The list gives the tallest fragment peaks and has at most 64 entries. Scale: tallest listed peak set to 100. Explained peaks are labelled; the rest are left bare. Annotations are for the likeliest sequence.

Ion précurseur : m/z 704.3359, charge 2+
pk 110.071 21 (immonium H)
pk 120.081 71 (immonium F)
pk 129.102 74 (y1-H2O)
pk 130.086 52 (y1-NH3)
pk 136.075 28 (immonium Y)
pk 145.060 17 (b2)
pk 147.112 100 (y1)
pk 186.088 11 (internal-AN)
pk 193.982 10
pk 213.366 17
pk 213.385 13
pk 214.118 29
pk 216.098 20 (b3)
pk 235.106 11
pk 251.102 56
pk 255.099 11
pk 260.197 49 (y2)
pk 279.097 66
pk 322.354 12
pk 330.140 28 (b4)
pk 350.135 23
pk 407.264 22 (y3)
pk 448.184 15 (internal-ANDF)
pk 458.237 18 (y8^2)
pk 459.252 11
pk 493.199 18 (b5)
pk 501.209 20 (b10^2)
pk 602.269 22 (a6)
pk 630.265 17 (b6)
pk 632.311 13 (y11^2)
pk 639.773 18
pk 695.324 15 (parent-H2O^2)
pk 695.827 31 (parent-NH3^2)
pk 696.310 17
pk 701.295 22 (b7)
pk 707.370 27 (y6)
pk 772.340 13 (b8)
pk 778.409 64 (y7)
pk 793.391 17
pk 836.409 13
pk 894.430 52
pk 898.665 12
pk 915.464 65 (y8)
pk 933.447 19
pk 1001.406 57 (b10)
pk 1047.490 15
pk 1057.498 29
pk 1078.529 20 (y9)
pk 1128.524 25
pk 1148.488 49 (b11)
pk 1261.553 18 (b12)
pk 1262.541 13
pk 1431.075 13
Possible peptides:
1) SGANYHAANDFIK [0.99]
Calculated monoisotopic mass: 1406.6579 Da
Precursor error: -0.4 ppm
Explained intensity: 67%
Cleavages seen: 10 of 12
Precursor neutral mass: 1406.657 Da

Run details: Material from Maribacter sp. MAR_2009_72 was analysed. Sample conditions: strain: MAR_2009_72 (DSM 29384); material: cells; medium: HaHa_100V with 0.3 g/L casamino acids; treatment: galactose; dose: 2 g/L; time: harvest at OD600 0.25. Enzyme used for proteolysis: trypsin. How were the spectra acquired? On Q Exactive HF, using HCD.